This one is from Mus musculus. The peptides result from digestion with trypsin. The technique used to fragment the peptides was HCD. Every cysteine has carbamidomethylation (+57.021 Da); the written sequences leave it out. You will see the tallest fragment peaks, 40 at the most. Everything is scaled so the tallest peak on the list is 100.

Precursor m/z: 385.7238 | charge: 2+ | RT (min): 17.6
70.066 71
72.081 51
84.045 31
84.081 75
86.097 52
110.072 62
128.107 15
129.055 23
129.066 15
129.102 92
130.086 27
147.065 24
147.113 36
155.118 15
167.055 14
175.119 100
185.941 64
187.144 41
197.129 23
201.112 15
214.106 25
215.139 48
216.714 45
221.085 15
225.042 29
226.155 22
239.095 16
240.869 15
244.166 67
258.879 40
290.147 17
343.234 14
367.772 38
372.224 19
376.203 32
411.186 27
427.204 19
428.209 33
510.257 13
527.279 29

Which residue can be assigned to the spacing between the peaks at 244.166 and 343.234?
The gap comes to 99.068. The residue that fits is valine (V), residue mass 99.068.

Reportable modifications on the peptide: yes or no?
Yes. The peptide carries the following: an acetaldehyde adduct on the N-terminus.

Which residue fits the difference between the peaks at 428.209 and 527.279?
Here the gap is 99.070, a match for valine (V) with its residue mass of 99.068.

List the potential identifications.
(+26)-KGTDVPK
Confidence in the match: 0.90
Could also be: n/a

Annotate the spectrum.
y1: 147.113
y2: 244.166
y3: 343.234
b1: 155.118
b4: 428.209
b5: 527.279
y1-H2O: 129.102
y1-NH3: 130.086
y2-H2O: 226.155
b4-NH3: 411.186
b5-NH3: 510.257
immonium P: 70.066
immonium V: 72.081
immonium K-NH3: 84.081

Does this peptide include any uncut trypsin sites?
1 in total, after K1.

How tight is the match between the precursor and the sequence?
The deviation from the calculated m/z of 385.7240 is -0.5 ppm.

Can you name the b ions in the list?
b1, b4 and b5.

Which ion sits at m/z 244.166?
At m/z 244.166: y2, corresponding to the last 2 residues (PK), charge 1+.